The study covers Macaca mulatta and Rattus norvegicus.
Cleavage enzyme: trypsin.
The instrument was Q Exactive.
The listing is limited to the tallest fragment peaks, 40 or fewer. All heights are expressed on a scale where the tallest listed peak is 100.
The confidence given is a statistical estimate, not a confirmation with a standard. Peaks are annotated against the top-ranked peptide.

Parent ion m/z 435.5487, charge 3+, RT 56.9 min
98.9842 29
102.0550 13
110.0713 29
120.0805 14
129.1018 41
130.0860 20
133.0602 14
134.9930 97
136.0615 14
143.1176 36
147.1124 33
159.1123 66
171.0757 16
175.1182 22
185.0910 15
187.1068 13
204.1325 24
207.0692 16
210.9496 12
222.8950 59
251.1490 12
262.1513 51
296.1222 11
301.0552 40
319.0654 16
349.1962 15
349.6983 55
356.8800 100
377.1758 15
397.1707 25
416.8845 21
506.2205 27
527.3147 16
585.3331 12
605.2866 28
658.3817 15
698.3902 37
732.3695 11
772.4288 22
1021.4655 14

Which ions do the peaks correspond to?
102.0550 imm(E)
159.1123 a2
175.1182 y1
187.1068 b2
262.1513 y2
377.1758 y3
506.2205 y4
605.2866 y5
1021.4655 y9

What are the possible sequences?
SVPSETVVEDSR
Chance of being right: 0.99

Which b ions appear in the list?
b2.